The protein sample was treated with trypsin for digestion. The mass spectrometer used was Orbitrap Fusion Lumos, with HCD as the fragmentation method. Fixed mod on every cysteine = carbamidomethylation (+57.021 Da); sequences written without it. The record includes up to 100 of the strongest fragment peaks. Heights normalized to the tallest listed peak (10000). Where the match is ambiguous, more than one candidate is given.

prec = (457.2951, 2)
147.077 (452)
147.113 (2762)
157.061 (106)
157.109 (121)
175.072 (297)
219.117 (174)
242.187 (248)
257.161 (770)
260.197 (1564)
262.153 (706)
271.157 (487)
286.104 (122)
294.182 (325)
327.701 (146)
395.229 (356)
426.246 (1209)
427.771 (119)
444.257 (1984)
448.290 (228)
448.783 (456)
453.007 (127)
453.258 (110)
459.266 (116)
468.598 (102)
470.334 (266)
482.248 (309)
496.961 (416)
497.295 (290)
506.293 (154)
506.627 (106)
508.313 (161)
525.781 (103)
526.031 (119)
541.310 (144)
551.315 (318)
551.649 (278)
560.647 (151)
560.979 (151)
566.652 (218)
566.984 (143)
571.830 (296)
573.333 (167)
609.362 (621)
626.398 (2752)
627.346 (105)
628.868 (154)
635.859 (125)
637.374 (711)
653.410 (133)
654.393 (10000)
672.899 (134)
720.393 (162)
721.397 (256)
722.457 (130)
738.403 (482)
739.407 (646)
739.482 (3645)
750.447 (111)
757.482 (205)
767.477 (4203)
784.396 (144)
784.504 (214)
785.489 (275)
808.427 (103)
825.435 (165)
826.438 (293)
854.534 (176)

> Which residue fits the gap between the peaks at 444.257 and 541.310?
Measured gap 97.053 versus residue mass 97.053: a match to proline (P).

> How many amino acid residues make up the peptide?
8 amino acid residues.

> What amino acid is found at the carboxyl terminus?
Residue: lysine (K).

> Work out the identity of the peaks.
| m/z | ion |
|---|---|
| 147.113 | y(1) +K |
| 260.197 | y(2) +I |
| 470.334 | y(4) +PL |
| 757.482 | y(7) +SLS |
| 444.257 | b(4) |
| 541.310 | b(5) +P |
| 271.157 | b(5)++ |
| 654.393 | b(6) +L |
| 327.701 | b(6)++ |
| 767.477 | b(7) +I |
| 242.187 | y(2)-H2O |
| 426.246 | b(4)-H2O |
| 262.153 | b(5)-H2O++ |
| 750.447 | b(7)-NH3 |
| 626.398 | a(6) |
| 739.482 | a(7) |
| 448.290 | precursor-H2O++ |
| 448.783 | precursor-NH3++ |

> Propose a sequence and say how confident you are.
RSLSPLIK
Match probability: 99%
Other contenders: n/a
Probably co-isolated: SSETLTFK (2+), giving b(2) 175.072, y(2) 294.182, y(3) 395.229, y(4) 508.313, y(5) 609.362, y(6) 738.403, y(7) 825.435